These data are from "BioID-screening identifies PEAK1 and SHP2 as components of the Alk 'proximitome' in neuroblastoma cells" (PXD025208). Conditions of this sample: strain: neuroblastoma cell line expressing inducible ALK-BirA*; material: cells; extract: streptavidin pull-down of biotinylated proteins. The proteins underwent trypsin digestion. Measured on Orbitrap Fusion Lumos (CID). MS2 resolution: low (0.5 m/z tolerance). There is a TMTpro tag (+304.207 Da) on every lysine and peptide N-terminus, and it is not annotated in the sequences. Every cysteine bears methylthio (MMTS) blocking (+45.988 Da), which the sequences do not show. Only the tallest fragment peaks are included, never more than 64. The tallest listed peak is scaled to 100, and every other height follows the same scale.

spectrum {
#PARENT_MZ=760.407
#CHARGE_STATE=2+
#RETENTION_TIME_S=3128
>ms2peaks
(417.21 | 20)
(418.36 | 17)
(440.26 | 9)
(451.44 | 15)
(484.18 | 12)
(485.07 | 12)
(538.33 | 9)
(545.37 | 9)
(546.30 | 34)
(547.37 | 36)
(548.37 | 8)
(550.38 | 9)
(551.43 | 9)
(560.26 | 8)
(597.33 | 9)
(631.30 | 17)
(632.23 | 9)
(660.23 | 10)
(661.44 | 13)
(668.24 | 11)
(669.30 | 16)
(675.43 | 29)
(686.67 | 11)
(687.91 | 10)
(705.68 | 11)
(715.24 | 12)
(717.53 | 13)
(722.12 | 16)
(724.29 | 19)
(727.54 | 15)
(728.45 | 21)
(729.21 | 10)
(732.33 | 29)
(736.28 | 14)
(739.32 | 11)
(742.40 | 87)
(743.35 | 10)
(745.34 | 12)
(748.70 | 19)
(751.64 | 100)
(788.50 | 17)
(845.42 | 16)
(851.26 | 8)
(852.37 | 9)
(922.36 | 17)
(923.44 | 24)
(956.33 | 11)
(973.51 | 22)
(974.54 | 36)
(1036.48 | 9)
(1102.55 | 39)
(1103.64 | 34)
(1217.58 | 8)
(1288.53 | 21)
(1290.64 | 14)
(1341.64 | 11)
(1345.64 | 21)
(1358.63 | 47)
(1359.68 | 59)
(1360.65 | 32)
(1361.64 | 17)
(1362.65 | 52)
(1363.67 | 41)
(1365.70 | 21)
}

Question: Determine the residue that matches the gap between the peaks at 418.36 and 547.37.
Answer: Between the peaks lies a gap of 129.01, matching glutamate (E), for which the residue mass is 129.04.

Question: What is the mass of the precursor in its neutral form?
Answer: It comes to 1518.799 Da, via (m/z − 1.00728) × 2.

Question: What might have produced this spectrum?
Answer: LEQLGEENQR
Probability: 99%

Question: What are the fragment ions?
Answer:
* 417.21 = y_3
* 418.36 = b_1
* 546.30 = y_4
* 547.37 = b_2
* 548.37 = b_2 M+1
* 675.43 = b_3 or y_5
* 732.33 = y_6
* 751.64 = parent-H2O^2
* 788.50 = b_4
* 845.42 = y_7
* 973.51 = y_8
* 974.54 = b_6
* 1102.55 = y_9
* 1217.58 = b_8
* 1345.64 = b_9

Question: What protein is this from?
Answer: Disks large homolog 5 (DLG5, Q8TDM6), residues 338 to 347.

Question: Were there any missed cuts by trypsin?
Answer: Missed cleavages: none.

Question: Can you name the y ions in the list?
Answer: y3, y4, y6, y7, y8 and y9.

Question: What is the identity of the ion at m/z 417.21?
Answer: m/z 417.21, ion y_3, the last 3 residues (NQR), charge 1+.